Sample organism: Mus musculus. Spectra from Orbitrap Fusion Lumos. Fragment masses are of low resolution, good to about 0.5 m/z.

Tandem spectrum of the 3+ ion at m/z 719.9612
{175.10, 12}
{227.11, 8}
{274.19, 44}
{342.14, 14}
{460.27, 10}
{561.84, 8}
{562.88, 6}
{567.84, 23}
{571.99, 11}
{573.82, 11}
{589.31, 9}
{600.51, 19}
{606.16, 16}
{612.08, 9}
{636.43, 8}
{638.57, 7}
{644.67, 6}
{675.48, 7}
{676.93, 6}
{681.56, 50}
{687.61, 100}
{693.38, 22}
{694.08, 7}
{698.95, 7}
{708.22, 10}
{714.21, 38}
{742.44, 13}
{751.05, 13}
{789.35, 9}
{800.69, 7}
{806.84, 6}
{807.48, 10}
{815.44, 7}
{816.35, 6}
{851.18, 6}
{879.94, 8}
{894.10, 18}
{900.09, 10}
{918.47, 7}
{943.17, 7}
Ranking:
1) EDDAESGGRRS[+79.9663]EAEEGEVR (confidence 0.55)
2) EDDAES[+79.9663]GGRRSEAEEGEVR (confidence 0.45)
The fragments leave the site open.
Source protein: Band 4.1-like protein 1 (Epb41l1, Q9Z2H5)
Taxon: Mus musculus
Observed mass: 2156.862 Da
Labelled peaks (top candidate): 175.10 y1; 274.19 y2; 460.27 y4; 589.31 y5; 789.35 y7; 918.47 y8; 900.09 y16^2; 600.51 y16^3; 638.57 y17^3; 751.05 y14-H3PO4^2; 815.44 y15-H3PO4^2; 851.18 y16-H3PO4^2; 227.11 b2-H2O; 342.14 b3-H2O; 571.99 b11-H3PO4^2; 636.43 b12-H3PO4^2; 800.69 b15-H3PO4^2; 894.10 b17-H3PO4^2; 687.61 parent-H3PO4^3; 714.21 parent-H2O^3